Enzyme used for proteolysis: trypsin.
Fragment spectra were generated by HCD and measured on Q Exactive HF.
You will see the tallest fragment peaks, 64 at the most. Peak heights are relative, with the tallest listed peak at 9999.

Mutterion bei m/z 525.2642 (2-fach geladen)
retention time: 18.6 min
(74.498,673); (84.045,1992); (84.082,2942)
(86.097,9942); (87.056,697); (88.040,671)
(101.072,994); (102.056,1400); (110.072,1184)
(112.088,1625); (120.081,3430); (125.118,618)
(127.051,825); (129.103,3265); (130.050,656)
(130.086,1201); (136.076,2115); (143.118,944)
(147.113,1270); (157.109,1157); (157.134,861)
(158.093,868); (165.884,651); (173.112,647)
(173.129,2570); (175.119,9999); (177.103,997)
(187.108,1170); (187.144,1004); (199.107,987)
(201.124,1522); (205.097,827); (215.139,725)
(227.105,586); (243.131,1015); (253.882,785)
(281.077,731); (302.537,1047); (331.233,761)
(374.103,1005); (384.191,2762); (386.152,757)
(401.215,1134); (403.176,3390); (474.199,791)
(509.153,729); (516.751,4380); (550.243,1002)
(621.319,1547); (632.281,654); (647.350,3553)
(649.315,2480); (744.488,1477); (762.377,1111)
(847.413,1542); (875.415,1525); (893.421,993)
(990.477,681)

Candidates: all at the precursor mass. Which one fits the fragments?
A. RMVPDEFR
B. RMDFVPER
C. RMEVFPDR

Answer: B

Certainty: near certain
Assignments: 84.045 = E-H2O immonium | 88.040 = D immonium | 102.056 = E immonium | 112.088 = R-NH3 immonium | 120.081 = F immonium | 157.109 = y1-H2O | 158.093 = y1-NH3 | 175.119 = y1 | 384.191 = y3-NH3 | 386.152 = b3-NH3 | 401.215 = y3 | 403.176 = b3 | 516.751 = precursor-NH3++ | 550.243 = b4 | 621.319 = a5 | 632.281 = b5-NH3 | 647.350 = y5 | 649.315 = b5 | 762.377 = y6 | 847.413 = a7 | 875.415 = b7 | 893.421 = y7